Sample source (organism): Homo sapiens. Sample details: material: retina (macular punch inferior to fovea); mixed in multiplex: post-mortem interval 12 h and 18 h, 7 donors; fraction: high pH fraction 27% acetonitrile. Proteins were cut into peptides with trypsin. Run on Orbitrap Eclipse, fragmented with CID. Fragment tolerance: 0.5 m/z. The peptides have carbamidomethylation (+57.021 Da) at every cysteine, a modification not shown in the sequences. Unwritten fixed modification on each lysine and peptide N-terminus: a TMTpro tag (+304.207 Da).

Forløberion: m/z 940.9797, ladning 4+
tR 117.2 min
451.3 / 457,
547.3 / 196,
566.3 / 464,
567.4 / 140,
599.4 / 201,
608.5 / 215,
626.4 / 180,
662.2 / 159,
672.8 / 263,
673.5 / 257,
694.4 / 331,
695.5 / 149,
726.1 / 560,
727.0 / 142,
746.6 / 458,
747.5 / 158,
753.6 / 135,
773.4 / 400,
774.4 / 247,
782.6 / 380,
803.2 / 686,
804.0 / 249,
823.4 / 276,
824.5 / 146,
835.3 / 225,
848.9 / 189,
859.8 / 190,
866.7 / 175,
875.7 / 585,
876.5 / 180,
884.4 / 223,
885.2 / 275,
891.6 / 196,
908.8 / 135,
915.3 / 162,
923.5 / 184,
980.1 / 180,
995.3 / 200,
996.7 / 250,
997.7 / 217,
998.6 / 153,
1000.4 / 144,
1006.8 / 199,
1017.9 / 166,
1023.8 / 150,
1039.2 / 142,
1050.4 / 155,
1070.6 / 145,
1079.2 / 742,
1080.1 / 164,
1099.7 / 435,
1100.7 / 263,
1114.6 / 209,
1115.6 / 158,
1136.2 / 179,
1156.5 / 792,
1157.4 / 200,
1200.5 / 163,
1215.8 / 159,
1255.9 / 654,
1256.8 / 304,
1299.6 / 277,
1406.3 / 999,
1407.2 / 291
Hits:
1. ELPEPLMTFELYDEWIQASNVQEQDK (confidence 99%)
Mods: only the fixed ones; Elemental formula: C157[13C]14H260N34[15N]4O54S; Calculated monoisotopic mass: 3759.8839 Da; Matched intensity: 47%; Organism: Homo sapiens; Observed mass: 3759.890 Da; Order taken from the database: E1-L2, P3-E4, P5-M7, F9-E10, Y12-E14, Q17-A18, S19-Q22
Peak identities:
451.3: y1
547.3: b2
566.3: y2
567.4: y2 M+1
626.4: b3-H2O or y8²⁺
694.4: y3
695.5: y3 M+1
726.1: y10²⁺
746.6: b10²⁺
773.4: b4
774.4: b4 M+1
782.6: y11²⁺
823.4: y4
824.5: y4 M+1
875.7: y12²⁺
1006.8: b14²⁺
1079.2: y15²⁺
1099.7: b15²⁺
1114.6: b7
1115.6: b7 M+1
1156.5: b16²⁺
1215.8: b8
1255.9: b18²⁺